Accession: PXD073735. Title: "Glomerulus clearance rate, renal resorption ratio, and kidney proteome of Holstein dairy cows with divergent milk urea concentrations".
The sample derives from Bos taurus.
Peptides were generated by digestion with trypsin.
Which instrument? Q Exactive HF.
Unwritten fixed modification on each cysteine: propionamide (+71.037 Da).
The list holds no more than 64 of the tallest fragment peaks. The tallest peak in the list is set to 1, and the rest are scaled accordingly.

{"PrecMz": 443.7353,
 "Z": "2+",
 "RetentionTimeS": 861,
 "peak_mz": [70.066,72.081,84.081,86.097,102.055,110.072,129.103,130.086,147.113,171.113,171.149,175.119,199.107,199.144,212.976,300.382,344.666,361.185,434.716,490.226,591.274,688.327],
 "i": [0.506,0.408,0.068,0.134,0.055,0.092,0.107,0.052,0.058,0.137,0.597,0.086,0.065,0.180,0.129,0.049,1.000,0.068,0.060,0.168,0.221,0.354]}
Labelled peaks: 70.066 P immonium, 72.081 V immonium, 102.055 E immonium, 171.113 int PT-CO, 171.149 a2, 175.119 y1, 199.107 int PT, 199.144 b2, 344.666 y6 2+, 361.185 y3, 490.226 y4, 591.274 y5, 688.327 y6
Suggested sequence: VVPTEEGR
Certainty: firm, 99%
Elemental formula: C37H63N11O14
Mass error: +0.5 ppm
Explained intensity: 84%
Backbone bonds with an ion: 5 of 7
Taxon: Bos taurus
Order not fixed by the main ion series: E6-G7